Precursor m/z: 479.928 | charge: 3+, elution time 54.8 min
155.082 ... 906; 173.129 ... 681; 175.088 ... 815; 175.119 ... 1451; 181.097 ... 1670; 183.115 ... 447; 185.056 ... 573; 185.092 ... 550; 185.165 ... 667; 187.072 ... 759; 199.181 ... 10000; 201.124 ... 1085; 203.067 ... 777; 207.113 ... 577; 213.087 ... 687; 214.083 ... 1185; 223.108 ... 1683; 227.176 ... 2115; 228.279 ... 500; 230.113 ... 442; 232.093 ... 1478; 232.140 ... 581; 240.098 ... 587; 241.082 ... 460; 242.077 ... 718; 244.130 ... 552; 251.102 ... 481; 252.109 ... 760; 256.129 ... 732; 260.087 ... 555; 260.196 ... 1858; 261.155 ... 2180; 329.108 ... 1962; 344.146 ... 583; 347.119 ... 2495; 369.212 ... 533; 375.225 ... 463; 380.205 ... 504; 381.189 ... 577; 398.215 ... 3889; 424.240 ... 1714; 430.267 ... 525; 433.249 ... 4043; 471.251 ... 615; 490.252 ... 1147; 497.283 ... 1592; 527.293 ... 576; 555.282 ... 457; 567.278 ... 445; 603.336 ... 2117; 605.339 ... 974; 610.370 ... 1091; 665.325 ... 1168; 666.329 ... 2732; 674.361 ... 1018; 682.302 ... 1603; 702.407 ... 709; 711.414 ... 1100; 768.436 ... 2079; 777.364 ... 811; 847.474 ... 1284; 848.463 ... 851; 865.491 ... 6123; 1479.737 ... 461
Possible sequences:
#1 LLSGSDPGTLVHNK [high, 99%]
Modified residues: none | Bond coverage: 8 of 13 | Protein match: aralkylamine N-acetyltransferase (101737915, A0A8R2M2H8) | Residues: 227-240 | Species: Bombyx mori | Observed mass: 1436.762 Da
Fragment matches: {"155.082": "int(PG)", "173.129": "int(LS-CO)", "183.115": "int(LS-H2O)", "185.056": "int(SD-H2O)", "185.092": "int(DP-CO)", "199.181": "a2", "201.124": "int(LS)", "203.067": "int(SD)", "213.087": "int(DP)", "214.083": "int(SGS-H2O)", "227.176": "b2", "232.093": "int(SGS)", "242.077": "int(GSD-H2O)", "244.130": "y2-NH3", "252.109": "int(HN)", "256.129": "int(PGT)", "260.087": "int(GSD)", "261.155": "y2", "347.119": "int(SGSD)", "369.212": "int(PGTL)", "380.205": "y3-H2O", "381.189": "y3-NH3", "398.215": "y3", "424.240": "y8-H2O²⁺", "433.249": "y8²⁺", "497.283": "y4", "555.282": "b6-H2O", "605.339": "int(PGTLVH)", "610.370": "y5", "711.414": "y6", "768.436": "y7", "847.474": "y8-H2O", "848.463": "y8-NH3", "865.491": "y8"}

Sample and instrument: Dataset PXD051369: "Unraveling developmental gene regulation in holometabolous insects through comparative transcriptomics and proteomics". Source species: Bombyx mori. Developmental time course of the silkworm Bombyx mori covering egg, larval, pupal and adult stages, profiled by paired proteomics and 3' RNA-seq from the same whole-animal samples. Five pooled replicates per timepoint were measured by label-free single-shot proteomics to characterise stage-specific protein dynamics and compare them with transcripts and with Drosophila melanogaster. The peptides result from digestion with trypsin. Fragmentation: HCD; instrument: Orbitrap Exploris 480.